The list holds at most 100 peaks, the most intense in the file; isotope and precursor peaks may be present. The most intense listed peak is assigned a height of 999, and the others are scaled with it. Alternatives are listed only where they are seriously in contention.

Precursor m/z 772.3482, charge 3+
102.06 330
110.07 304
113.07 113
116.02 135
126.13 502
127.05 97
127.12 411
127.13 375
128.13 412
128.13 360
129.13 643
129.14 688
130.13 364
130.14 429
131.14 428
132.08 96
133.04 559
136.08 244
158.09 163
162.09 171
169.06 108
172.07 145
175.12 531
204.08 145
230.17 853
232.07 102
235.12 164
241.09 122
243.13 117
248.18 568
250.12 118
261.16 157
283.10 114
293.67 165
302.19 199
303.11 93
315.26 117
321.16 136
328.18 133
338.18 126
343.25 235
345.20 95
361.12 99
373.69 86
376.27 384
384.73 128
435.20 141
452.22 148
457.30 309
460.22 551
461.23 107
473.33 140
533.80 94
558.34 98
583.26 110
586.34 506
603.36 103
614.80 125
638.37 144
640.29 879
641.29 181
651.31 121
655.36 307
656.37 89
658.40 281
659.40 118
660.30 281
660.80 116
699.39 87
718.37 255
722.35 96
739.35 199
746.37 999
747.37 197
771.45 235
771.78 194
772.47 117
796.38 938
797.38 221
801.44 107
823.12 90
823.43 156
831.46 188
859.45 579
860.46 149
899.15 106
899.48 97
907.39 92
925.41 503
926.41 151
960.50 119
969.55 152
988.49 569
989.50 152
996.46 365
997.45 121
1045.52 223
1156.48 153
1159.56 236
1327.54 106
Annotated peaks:
mz,ion
102.06,Imm-E
126.13,reporter
127.12,reporter
127.13,reporter
128.13,reporter
128.13,reporter
129.13,reporter
129.14,reporter
130.13,reporter
130.14,reporter
131.14,reporter
133.04,Imm-C(cam)
136.08,Imm-Y
158.09,y1-NH3
172.07,GN internal
175.12,y1
204.08,C[Carbamidomethyl]A-CO internal
230.17,intact tag
232.07,C[Carbamidomethyl]A internal
243.13,LE internal
303.11,GMN internal
315.26,a1
321.16,y2-NH3
338.18,y2
343.25,b1
361.12,C[Carbamidomethyl]AE internal
435.20,y3-NH3
452.22,y3
457.30,b2
558.34,a3
583.26,y4
586.34,b3
640.29,y5
641.29,y5 isotope
718.37,a4
739.35,y6
746.37,b4
747.37,b4 isotope
796.38,y7
797.38,y7 isotope
831.46,a5
859.45,b5
860.46,b5 isotope
925.41,y8
926.41,y8 isotope
960.50,a6
988.49,b6
989.50,b6 isotope
996.46,y9
1045.52,b7
1156.48,y10
1159.56,b8
1327.54,y12
Proposed sequence: [TMT6plex]-LNEC[Carbamidomethyl]LEGNC[Carbamidomethyl]AEGVGMNYR [very likely, 90%]
Modifications: a TMT 6/10/11-plex tag on the N-terminus, carbamidomethylation on C4 and carbamidomethylation on C9
Calculated mass: 2314.0343 Da
Precursor error: -5.0 ppm
Bond coverage: 17 of 17
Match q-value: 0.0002
Protein: Prothrombin (F2, P00735)
Protein positions: 101-118
Species: Bos taurus
Order not shown by the fragments: none

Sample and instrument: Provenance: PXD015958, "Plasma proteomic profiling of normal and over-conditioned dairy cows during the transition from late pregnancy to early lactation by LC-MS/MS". The sample is from Bos taurus. The study asks how the plasma proteome of dairy cows changes during the transition from late pregnancy to early lactation, and whether it differs between over-conditioned (high body condition score) and normal cows. Plasma from 5 cows per group at days -49, +7 and +21 relative to calving was measured by TMT 10plex quantitative proteomics, with a pooled internal standard in each plex. The sample: strain: Holstein; material: blood plasma. Proteins were proteolysed with trypsin. Instrument | Q Exactive Plus.